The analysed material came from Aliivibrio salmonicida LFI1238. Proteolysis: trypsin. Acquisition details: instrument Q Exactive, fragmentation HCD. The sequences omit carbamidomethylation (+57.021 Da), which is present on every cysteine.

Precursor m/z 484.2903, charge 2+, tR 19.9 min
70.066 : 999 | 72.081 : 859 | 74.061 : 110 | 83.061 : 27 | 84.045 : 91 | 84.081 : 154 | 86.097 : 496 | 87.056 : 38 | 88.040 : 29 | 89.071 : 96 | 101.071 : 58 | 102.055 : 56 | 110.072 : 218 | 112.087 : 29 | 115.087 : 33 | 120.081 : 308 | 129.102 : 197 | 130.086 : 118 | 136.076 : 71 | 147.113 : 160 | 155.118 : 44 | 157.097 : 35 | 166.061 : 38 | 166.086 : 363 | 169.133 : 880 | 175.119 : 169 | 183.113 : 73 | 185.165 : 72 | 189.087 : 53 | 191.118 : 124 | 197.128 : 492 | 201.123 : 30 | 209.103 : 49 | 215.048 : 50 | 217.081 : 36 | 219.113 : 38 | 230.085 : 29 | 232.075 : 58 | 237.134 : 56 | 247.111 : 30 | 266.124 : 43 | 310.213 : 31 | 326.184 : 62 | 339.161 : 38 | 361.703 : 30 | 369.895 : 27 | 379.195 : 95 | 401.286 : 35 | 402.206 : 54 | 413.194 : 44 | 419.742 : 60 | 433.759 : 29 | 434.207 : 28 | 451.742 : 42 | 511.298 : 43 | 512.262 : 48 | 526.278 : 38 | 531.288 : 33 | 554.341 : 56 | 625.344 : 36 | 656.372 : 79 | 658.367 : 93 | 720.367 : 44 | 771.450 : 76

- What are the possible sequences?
  PVIFGHAVK
Assignment confidence: firm

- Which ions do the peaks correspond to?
  70.066 (imm P), 72.081 (imm V), 84.081 (imm K-NH3), 86.097 (imm L/I), 110.072 (imm H), 120.081 (imm F), 129.102 (y1-H2O), 130.086 (y1-NH3), 147.113 (y1), 169.133 (a2), 197.128 (b2), 209.103 (int HA), 266.124 (int GHA), 310.213 (b3), 326.184 (b6^2), 361.703 (b7^2), 413.194 (int FGHA), 511.298 (y5), 658.367 (y6), 771.450 (y7)

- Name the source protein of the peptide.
  Isocitrate dehydrogenase [NADP] (icd, B6EIM0), residues 266 to 274.